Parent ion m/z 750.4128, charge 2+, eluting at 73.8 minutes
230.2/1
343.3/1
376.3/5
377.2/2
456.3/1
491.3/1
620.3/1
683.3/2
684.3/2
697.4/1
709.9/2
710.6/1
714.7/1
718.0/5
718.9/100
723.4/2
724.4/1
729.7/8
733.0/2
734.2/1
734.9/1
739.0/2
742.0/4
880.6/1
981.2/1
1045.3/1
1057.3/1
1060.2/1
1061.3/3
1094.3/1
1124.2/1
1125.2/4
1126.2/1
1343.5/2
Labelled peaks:
376.3	y1
491.3	y2
620.3	y3
377.2	y1 M+1
Potential peptides:
1. [+229.1629]-LLM[+15.9949]NYEDK[+229.1629] | 90%
Modified residues: a TMT 6/10/11-plex tag on the N-terminus, oxidation on M3 and a TMT 6/10/11-plex tag on K8 | Elemental formula: C61[13C]8H112N12[15N]2O20S | Bonds covered: 3 of 7 | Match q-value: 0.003 | From protein: Midasin (MDN1, Q9NU22) | Residues: 2762-2769 | Precursor neutral mass: 1498.811 Da

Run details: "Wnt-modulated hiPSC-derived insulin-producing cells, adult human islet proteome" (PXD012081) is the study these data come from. Species of origin: Homo sapiens. The study tests whether modulating Wnt signalling (WNT3A, WNT4, WNT5A, WNT5B, WNT5A plus WNT5B, or the tankyrase inhibitor G007-LK) helps hiPSC-derived stage 7 insulin-producing cells mature toward adult human islets. Cells from three hiPSC lines at stages S6, S7 day 7, S7 day 14 and Wnt-modulated S7 cells, together with pooled adult human islets, were compared by TMT 11-plex global proteomics. Each LC-MS run is one basic-pH fraction of a multiplexed pool, so each run holds all conditions. Conditions of this sample: run type: fraction series; material: hiPSC-derived pancreatic endocrine cells and adult pancreatic islets (mixed in TMT pool); extract: basic pH reversed-phase peptide fraction. Peptides were generated by digestion with trypsin. Mass spectrometer Orbitrap Fusion, fragmentation CID. Fragment m/z values are accurate only to about 0.5.